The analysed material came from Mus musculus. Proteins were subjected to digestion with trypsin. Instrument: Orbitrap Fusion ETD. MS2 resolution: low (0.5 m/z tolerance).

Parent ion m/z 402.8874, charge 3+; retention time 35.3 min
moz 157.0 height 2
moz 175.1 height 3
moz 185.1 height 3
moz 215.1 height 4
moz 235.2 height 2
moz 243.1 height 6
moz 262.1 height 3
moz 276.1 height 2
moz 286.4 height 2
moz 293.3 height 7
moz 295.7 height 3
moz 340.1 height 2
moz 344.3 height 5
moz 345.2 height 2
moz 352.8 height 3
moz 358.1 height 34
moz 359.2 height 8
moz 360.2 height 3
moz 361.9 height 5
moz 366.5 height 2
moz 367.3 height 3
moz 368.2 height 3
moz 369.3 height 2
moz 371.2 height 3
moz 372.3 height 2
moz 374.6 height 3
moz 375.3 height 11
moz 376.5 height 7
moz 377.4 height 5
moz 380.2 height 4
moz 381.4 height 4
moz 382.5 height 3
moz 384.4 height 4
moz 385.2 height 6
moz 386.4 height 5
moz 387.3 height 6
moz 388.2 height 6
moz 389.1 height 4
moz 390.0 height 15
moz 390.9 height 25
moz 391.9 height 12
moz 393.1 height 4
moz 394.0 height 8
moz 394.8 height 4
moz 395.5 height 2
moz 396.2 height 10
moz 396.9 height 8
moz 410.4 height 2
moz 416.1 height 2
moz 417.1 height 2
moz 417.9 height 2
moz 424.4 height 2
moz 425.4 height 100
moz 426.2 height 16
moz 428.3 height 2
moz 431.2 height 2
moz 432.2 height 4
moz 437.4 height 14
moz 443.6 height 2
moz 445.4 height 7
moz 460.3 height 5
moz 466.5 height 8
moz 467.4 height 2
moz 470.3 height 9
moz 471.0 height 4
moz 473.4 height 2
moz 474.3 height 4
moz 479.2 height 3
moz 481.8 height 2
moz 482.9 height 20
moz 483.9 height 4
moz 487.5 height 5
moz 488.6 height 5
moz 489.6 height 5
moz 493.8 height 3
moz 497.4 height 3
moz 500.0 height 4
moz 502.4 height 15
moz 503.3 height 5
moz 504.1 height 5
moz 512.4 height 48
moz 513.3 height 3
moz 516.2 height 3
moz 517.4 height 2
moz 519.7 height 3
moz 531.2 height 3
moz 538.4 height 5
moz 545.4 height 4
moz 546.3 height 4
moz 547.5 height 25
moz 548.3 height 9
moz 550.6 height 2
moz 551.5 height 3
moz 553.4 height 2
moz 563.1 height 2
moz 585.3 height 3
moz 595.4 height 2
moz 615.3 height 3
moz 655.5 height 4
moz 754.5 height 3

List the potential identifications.
LENAFSEKIR
How sure: 99%

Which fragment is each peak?
175.1 -> y1 | 243.1 -> b2 | 390.0 -> y6(2+) | 396.2 -> b7(2+) | 425.4 -> y7(2+) | 428.3 -> b4 | 482.9 -> y8(2+) | 545.4 -> y4 | 547.5 -> y9(2+)

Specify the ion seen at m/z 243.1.
m/z 243.1 is due to b2, that is, the first 2 residues (LE), charge 1+.

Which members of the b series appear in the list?
b2, b4 and b7.

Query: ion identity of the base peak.
m/z 425.4 is due to y7(2+), that is, the last 7 residues (AFSEKIR), charge 2+.

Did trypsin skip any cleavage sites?
n = 1; after K8.